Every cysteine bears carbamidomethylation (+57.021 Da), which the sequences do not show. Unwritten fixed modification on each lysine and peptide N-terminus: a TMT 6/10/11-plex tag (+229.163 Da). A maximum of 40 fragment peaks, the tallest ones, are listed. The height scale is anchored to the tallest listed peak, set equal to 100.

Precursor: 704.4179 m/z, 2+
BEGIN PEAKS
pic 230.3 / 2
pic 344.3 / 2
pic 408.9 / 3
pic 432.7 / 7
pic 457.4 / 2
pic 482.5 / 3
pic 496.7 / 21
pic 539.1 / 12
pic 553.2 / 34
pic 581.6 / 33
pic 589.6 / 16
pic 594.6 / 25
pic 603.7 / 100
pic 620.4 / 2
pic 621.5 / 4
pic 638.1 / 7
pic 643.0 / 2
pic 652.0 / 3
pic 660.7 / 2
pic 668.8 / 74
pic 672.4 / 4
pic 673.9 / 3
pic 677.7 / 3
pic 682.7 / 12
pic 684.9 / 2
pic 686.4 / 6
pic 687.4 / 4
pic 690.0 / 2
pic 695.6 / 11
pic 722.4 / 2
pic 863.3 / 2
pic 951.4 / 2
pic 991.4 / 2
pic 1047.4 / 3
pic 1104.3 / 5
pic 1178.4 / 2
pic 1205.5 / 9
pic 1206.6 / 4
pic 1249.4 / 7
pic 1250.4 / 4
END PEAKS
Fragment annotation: no assignments
Possible sequences: no confident match
Neutral mass: 1406.821 Da

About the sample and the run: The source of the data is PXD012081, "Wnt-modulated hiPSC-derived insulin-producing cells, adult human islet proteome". The sample is from Homo sapiens. Sample details: run type: fraction series; material: hiPSC-derived pancreatic endocrine cells and adult pancreatic islets (mixed in TMT pool); extract: basic pH reversed-phase peptide fraction. The protein sample was treated with trypsin for digestion. How were the spectra acquired? On Orbitrap Fusion, using CID. The fragment scans are low resolution (about ±0.5 m/z).